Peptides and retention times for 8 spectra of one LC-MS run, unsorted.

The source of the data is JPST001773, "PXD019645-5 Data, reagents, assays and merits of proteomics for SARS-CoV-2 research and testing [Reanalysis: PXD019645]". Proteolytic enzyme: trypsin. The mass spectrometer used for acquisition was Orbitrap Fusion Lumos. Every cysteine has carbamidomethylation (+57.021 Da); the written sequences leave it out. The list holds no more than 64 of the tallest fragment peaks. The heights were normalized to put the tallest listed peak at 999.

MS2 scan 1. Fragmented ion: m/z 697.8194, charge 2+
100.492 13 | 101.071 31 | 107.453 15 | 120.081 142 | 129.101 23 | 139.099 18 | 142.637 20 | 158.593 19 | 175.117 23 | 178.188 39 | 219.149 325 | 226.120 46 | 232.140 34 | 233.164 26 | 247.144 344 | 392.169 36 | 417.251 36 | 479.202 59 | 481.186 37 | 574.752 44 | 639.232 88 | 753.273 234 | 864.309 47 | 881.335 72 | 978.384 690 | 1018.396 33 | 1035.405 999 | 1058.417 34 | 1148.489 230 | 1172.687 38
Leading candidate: VFIGPQNCSCGR
Probability correct: 0.99
Assigned peaks: 1035.405 -> y9; 978.384 -> y8; 247.144 -> b2; 219.149 -> a2; 753.273 -> y6; 1148.489 -> y10; 120.081 -> Imm-F; 639.232 -> y5; 881.335 -> y7; 479.202 -> y4; 864.309 -> y7-17; 226.120 -> internal PQ; 574.752 -> y10^2; 481.186 -> y8-17^2; 417.251 -> b4; 392.169 -> y3; 232.140 -> y2; 101.071 -> Imm-Q; 175.117 -> y1
Recorded at 6.9 min

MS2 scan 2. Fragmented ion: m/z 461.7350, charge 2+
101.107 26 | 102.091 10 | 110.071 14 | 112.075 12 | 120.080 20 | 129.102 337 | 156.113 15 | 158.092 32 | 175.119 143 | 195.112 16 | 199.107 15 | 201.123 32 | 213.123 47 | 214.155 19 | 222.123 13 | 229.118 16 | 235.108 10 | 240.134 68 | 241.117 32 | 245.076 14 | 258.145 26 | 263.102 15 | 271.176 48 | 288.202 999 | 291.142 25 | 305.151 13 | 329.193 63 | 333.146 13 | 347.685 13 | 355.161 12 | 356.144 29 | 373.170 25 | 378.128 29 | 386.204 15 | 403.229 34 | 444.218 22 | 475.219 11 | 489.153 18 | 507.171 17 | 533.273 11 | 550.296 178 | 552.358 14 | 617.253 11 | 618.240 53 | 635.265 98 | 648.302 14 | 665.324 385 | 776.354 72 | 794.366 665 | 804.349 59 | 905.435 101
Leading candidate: KEDFDLR
Probability correct: 0.99
Assigned peaks: 288.202 -> y2; 794.366 -> y6; 665.324 -> y5; 550.296 -> y4; 175.119 -> y1; 635.265 -> b5; 776.354 -> y6-18; 240.134 -> b2-18; 618.240 -> b5-17; 271.176 -> y2-17; 403.229 -> y3; 201.123 -> internal DL-28; 241.117 -> b2-17; 158.092 -> y1-17; 356.144 -> b3-17; 378.128 -> internal DFD; 101.107 -> a1; 258.145 -> b2; 373.170 -> b3; 120.080 -> Imm-F; 507.171 -> internal EDFD; 229.118 -> internal DL; 263.102 -> internal DF; 386.204 -> y3-17; 245.076 -> internal ED; 648.302 -> y5-17; 355.161 -> b3-18; 533.273 -> y4-17; 617.253 -> b5-18; 235.108 -> internal DF-28
Recorded at 5.2 min

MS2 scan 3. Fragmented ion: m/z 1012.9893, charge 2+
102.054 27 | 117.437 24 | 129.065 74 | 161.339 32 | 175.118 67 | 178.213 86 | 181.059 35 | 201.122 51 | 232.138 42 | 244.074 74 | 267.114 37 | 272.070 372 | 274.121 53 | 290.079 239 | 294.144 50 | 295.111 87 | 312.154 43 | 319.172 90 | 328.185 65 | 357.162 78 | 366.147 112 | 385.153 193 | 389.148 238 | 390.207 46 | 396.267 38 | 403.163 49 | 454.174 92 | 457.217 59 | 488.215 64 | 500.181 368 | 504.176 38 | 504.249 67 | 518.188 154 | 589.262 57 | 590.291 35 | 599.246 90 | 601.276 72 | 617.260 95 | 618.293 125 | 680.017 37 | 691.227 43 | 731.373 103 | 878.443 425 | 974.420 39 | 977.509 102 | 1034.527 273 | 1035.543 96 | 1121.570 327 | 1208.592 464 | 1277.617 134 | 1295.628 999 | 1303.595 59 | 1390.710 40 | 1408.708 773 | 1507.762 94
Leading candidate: ECLDVLSSSGVFLNNASGR
Probability correct: 0.99
Assigned peaks: 1295.628 -> y13; 1408.708 -> y14; 1208.592 -> y12; 878.443 -> y8; 272.070 -> b2-18; 500.181 -> b4-18; 1121.570 -> y11; 1034.527 -> y10; 290.079 -> b2; 389.148 -> internal CLD; 385.153 -> b3-18; 518.188 -> b4; 1277.617 -> y13-18; 618.293 -> y6; 731.373 -> y7; 977.509 -> y9; 617.260 -> b5; 1507.762 -> y15; 599.246 -> b5-18; 319.172 -> y3; 175.118 -> y1; 504.249 -> y5; 328.185 -> internal LDV; 488.215 -> internal CLDV; 589.262 -> a5; 274.121 -> internal CL; 201.122 -> internal LS; 403.163 -> b3; 390.207 -> y4; 232.138 -> y2; 1390.710 -> y14-18; 102.054 -> a1
Recorded at 14.0 min

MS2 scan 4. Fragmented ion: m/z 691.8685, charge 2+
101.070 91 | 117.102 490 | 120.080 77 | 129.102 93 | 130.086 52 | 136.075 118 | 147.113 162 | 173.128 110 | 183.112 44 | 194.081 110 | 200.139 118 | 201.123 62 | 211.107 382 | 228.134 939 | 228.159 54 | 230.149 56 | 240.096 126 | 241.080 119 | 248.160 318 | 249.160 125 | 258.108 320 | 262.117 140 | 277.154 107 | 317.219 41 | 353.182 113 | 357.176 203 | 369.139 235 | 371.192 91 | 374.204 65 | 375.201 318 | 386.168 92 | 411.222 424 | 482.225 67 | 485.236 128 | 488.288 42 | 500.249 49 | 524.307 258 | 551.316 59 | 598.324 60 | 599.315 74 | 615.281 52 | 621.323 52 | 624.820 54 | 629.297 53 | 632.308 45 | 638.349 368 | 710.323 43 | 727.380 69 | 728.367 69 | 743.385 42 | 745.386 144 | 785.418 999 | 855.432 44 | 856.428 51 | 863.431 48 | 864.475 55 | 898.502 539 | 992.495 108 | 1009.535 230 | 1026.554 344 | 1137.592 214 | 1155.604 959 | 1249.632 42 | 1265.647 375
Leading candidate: VQEQIFNLYTK
Probability correct: 0.99
Assigned peaks: 785.418 -> y6; 1155.604 -> y9; 228.134 -> b2; 898.502 -> y7; 411.222 -> y3; 211.107 -> b2-17; 1265.647 -> y10-18; 638.349 -> y5; 1026.554 -> y8; 258.108 -> internal QE; 248.160 -> y2; 375.201 -> internal IFN; 524.307 -> y4; 1009.535 -> y8-17; 1137.592 -> y9-18; 357.176 -> b3; 147.113 -> y1; 745.386 -> b6; 262.117 -> internal FN; 485.236 -> b4; 240.096 -> internal QE-18; 249.160 -> internal LY-28; 136.075 -> Imm-Y; 200.139 -> a2; 353.182 -> internal EQI-18; 277.154 -> internal LY; 129.102 -> y1-18; 386.168 -> internal QEQ; 101.070 -> Imm-Q; 371.192 -> internal EQI; 120.080 -> Imm-F; 727.380 -> b6-18; 728.367 -> b6-17; 598.324 -> b5; 230.149 -> y2-18; 621.323 -> y5-17; 130.086 -> y1-17; 488.288 -> internal IFNL
Recorded at 11.2 min

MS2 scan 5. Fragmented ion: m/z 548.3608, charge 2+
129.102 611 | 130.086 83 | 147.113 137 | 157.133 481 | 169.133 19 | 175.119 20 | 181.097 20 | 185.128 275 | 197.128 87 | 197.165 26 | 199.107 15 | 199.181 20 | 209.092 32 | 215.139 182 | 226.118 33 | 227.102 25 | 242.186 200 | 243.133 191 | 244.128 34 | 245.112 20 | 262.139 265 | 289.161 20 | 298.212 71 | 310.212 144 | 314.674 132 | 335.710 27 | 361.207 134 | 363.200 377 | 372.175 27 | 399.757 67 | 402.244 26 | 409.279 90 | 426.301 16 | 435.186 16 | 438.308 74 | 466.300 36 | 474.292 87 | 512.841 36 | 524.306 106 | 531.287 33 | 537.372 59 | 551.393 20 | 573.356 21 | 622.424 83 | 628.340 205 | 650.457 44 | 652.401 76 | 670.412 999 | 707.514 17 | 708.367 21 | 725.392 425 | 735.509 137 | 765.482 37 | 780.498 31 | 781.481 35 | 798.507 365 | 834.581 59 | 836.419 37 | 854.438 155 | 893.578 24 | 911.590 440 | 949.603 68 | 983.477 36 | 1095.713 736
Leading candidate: AIIKPVIVDK
Probability correct: 0.99
Assigned peaks: 670.412 -> y6; 1095.713 -> precursor; 129.102 -> y1-18; 157.133 -> a2; 911.590 -> y8; 798.507 -> y7; 185.128 -> b2; 262.139 -> y2; 242.186 -> internal IK; 310.212 -> internal PVI; 147.113 -> y1; 735.509 -> b7; 361.207 -> y3; 524.306 -> internal PVIVD; 409.279 -> b4-17; 197.128 -> internal PV; 474.292 -> y4; 622.424 -> b6; 130.086 -> y1-17; 652.401 -> y6-18; 438.308 -> internal IKPV; 298.212 -> b3; 949.603 -> b9; 399.757 -> y7^2; 834.581 -> b8; 512.841 -> y9^2; 466.300 -> b9-18^2; 781.481 -> y7-17; 244.128 -> y2-18; 780.498 -> y7-18; 335.710 -> y6^2; 893.578 -> y8-18; 573.356 -> y5; 245.112 -> y2-17; 169.133 -> internal PV-28; 707.514 -> a7
Recorded at 7.4 min

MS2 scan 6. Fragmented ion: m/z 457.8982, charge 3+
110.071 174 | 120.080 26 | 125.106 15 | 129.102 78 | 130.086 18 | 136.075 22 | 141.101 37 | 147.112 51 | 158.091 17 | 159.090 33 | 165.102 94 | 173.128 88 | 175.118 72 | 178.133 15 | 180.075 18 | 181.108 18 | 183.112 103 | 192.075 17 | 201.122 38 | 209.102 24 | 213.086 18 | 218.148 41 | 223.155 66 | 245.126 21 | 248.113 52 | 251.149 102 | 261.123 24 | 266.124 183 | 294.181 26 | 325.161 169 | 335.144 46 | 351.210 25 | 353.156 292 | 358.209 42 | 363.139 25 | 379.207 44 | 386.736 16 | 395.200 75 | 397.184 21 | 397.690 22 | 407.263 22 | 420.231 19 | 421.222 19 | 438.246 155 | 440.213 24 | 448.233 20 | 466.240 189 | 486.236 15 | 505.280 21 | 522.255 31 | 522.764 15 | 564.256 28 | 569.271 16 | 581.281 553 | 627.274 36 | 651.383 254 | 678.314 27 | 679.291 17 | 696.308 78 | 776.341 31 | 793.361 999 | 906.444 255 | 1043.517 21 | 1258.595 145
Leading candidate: LSGAHLPDWGYR
Probability correct: 0.99
Assigned peaks: 793.361 -> y6; 581.281 -> y4; 353.156 -> internal SGAH; 906.444 -> y7; 466.240 -> b5; 266.124 -> internal GAH; 110.071 -> Imm-H; 438.246 -> a5; 1258.595 -> y11; 183.112 -> b2-18; 251.149 -> internal HL; 173.128 -> a2; 696.308 -> y5; 395.200 -> y3; 175.118 -> y1; 223.155 -> internal HL-28; 379.207 -> internal GAHL; 201.122 -> b2; 159.090 -> Imm-W; 522.255 -> y8^2; 776.341 -> y6-17; 564.256 -> y4-17; 209.102 -> internal AH; 136.075 -> Imm-Y; 397.690 -> y6^2+i; 397.184 -> y6^2; 448.233 -> b5-18; 181.108 -> internal AH-28; 213.086 -> internal PD; 158.091 -> y1-17
Recorded at 9.2 min

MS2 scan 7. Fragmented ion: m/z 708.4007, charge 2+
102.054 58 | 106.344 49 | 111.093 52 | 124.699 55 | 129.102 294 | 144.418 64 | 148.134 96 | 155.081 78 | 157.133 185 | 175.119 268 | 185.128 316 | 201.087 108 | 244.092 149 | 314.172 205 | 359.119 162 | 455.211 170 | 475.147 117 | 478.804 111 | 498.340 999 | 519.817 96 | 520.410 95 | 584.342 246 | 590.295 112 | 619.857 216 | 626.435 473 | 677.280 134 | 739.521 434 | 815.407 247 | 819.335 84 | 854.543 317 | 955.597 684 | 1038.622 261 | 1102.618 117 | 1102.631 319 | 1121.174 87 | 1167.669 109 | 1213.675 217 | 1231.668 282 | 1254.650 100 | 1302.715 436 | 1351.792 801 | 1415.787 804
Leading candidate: IAEM[Oxidation]TDIKPILR
Probability correct: 0.99
Assigned peaks: 498.340 -> y4; 1415.787 -> precursor; 955.597 -> y8; 626.435 -> y5; 1302.715 -> y11; 739.521 -> y6; 1102.631 -> y9; 854.543 -> y7; 185.128 -> b2; 1231.668 -> y10; 175.119 -> y1; 1213.675 -> y10-18; 314.172 -> b3; 157.133 -> a2; 677.280 -> b6; 1167.669 -> y10-64; 201.087 -> internal AE; 102.054 -> Imm-E
Recorded at 8.1 min

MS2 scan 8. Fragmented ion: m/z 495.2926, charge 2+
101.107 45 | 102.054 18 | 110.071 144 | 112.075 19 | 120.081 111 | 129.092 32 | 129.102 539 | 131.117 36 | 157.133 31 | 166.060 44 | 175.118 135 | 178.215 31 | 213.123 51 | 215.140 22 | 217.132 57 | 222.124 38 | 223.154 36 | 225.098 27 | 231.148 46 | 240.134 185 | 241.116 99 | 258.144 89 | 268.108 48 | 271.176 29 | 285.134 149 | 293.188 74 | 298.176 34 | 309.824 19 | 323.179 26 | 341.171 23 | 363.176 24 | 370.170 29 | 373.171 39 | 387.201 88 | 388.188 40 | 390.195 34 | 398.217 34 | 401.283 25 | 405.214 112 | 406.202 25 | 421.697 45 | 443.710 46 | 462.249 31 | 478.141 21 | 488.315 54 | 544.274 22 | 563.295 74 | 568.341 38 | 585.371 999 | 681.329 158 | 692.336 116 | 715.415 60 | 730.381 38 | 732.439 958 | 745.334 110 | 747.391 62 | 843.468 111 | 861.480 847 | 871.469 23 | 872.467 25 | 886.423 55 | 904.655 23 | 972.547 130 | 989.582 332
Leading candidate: KEFPSILR
Probability correct: 0.99
Assigned peaks: 585.371 -> y5; 732.439 -> y6; 861.480 -> y7; 240.134 -> b2-18; 175.118 -> y1; 405.214 -> b3; 843.468 -> y7-18; 120.081 -> Imm-F; 241.116 -> b2-17; 258.144 -> b2; 387.201 -> b3-18; 293.188 -> y5^2; 715.415 -> y6-17; 488.315 -> y4; 101.107 -> a1; 388.188 -> b3-17; 568.341 -> y5-17; 298.176 -> internal PSI; 271.176 -> y2-17; 401.283 -> y3; 102.054 -> Imm-E
Recorded at 7.6 min